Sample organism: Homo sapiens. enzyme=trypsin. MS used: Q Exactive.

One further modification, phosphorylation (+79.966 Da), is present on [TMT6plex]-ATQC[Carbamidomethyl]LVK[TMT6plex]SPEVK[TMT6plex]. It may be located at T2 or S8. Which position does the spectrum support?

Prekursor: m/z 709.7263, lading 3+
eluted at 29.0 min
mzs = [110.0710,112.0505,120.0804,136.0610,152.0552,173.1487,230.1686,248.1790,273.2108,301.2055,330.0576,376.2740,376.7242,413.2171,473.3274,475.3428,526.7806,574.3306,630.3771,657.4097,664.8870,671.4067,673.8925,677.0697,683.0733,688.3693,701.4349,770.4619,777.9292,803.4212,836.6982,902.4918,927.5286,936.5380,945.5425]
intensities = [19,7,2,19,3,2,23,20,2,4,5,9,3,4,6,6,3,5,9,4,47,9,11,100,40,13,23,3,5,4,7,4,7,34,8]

Modification site S8, peptide [TMT6plex]-ATQC[Carbamidomethyl]LVK[TMT6plex]S[Phospho]PEVK[TMT6plex]. On the basis of b7++ at 630.3771, b5 at 803.4212 and b6 at 902.4918, the site that fits is S8, not T2.

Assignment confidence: 99%
Peak identities: tag ion (230.1686), a1 (273.2108), b1 (301.2055), y1 (376.2740), y2 (475.3428), b7++ (630.3771), b8-H3PO4++ (664.8870), precursor-H3PO4+++ (677.0697), y4 (701.4349), y5-H3PO4 (770.4619), b10-H3PO4++ (777.9292), b5 (803.4212), b6 (902.4918)